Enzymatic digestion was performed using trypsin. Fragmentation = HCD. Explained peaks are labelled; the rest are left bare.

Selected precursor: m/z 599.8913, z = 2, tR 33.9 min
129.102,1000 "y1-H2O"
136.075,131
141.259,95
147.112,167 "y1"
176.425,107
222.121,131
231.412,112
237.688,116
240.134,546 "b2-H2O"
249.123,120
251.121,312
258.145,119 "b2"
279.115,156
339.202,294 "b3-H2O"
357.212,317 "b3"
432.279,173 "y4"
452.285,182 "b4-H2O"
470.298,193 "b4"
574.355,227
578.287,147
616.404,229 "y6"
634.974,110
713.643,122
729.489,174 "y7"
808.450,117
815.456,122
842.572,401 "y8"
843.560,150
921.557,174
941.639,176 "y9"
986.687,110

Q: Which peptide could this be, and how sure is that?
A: EKVIIALTAIK
Estimated probability: 0.99

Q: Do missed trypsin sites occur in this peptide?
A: The chain stayed uncut after K2, which makes 1.

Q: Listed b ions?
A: b2, b3 and b4.

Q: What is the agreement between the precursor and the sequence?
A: The calculated m/z comes out at 599.8921, for an error of -1.3 ppm.

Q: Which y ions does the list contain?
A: y1, y4, y6, y7, y8 and y9.